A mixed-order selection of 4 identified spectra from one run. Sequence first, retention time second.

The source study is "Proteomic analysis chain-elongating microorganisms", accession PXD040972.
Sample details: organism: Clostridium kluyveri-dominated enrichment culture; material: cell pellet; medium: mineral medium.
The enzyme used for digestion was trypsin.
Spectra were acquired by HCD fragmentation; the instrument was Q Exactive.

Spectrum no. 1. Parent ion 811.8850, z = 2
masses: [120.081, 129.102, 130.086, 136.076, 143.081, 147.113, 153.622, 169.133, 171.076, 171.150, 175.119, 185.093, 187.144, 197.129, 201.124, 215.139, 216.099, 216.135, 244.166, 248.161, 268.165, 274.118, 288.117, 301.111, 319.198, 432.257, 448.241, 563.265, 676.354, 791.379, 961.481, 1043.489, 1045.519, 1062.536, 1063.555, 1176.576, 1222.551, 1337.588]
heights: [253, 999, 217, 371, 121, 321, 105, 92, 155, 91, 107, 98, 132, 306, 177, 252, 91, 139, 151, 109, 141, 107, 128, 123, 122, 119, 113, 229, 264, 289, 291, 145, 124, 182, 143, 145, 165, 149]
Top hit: LTADC(cam)TGLDIDEATK (prob. 0.99)
Fragment matches: 129.102: y1-H2O, 147.113: y1, 197.129: b2-H2O, 961.481: y9, 791.379: y7, 676.354: y6, 215.139: b2, 563.265: y5, 130.086: y1-NH3, 1062.536: y10, 1222.551: y11, 1337.588: y12, 268.165: b3-H2O, 187.144: a2, 288.117: int TAD, 1045.519: y10-NH3, 319.198: y3, 448.241: y4, 248.161: y2
Recorded at 64.6 min

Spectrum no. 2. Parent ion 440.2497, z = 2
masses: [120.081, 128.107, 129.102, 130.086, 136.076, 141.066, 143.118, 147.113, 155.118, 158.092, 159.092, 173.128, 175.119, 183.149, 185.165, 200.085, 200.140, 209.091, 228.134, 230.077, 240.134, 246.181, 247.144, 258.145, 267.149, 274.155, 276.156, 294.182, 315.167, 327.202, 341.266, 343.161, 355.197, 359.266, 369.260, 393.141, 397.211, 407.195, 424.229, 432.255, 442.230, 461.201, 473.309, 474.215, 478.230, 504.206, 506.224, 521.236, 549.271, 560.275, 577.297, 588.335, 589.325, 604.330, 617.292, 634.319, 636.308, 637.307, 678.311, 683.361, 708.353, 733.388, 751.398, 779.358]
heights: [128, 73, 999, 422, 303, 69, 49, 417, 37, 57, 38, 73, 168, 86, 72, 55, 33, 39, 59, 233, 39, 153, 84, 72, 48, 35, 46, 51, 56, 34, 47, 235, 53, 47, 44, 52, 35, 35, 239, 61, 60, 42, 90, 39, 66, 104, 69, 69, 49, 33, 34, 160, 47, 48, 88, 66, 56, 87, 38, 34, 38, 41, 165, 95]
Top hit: KYN(deam)NLVK (prob. 0.98)
Fragment matches: 129.102: y1-H2O, 130.086: y1-NH3, 147.113: y1, 136.076: imm. Y, 343.161: int N(deam)NL, 751.398: y6, 588.335: y5, 246.181: y2, 504.206: b4-NH3, 473.309: y4, 617.292: b5-NH3, 521.236: b4, 506.224: int YN(deam)NL, 634.319: b5, 442.230: int N(deam)NLV, 393.141: int YN(deam)N, 359.266: y3, 733.388: b6, 407.195: b3, 274.155: b2-H2O, 327.202: int NLV
Recorded at 10.2 min

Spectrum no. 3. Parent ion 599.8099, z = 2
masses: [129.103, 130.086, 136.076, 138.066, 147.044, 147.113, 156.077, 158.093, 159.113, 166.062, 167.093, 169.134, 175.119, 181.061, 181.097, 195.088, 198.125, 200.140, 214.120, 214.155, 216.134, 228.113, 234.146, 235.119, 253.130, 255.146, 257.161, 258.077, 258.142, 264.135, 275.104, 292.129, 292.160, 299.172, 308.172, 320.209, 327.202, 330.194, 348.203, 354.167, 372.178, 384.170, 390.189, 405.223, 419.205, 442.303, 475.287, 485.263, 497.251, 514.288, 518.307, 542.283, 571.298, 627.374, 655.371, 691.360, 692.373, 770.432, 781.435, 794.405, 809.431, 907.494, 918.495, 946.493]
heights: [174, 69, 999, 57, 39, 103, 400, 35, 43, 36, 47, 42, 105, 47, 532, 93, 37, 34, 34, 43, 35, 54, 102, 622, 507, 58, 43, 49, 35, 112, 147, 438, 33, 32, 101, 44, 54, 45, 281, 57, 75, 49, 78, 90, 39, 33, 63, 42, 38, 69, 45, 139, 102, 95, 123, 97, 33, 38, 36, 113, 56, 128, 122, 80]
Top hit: YQIGHPLHPH (prob. 0.98)
Fragment matches: 136.076: imm. Y, 235.119: y2-H2O, 253.130: y2, 292.129: b2, 156.077: y1, 348.203: int HPL, 275.104: b2-NH3, 907.494: y8, 918.495: a8, 794.405: y7, 264.135: a2, 308.172: int IGH, 195.088: int GH, 405.223: b7^2, 946.493: b8, 390.189: y3, 372.178: y3-H2O, 138.066: y1-H2O, 809.431: b7, 167.093: int GH-CO, 485.263: y4-H2O, 781.435: a7, 299.172: int QIG
Recorded at 19.6 min

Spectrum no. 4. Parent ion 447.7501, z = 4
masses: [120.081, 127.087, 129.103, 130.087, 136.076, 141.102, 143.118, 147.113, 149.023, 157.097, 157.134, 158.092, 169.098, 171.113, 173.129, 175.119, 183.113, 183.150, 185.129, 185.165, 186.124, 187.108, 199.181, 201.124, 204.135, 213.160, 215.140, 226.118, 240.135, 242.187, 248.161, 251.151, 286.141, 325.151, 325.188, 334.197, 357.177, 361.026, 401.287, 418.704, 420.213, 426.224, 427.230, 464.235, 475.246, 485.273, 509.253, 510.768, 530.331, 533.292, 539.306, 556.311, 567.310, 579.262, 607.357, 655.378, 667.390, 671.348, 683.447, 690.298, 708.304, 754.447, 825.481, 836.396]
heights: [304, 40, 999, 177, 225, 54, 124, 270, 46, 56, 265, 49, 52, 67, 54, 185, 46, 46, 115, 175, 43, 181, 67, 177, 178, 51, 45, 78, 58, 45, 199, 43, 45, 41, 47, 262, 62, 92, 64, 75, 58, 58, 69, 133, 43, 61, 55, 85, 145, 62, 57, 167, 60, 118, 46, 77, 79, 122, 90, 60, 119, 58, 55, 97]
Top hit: AKGVEAVLAIKEN(deam)SETK (prob. 0.99)
Fragment matches: 129.103: y1-H2O, 147.113: y1, 248.161: y2, 130.087: y1-NH3, 556.311: b6, 464.235: y4, 708.304: y6, 579.262: y5, 836.396: y7, 510.768: y9^2, 655.378: b7, 418.704: y7^2, 357.177: int GVEA, 485.273: b5, 690.298: y6-H2O, 567.310: y10^2, 240.135: b3-NH3, 183.113: b2-NH3, 286.141: int GVE, 475.246: y8^2
Recorded at 44.9 min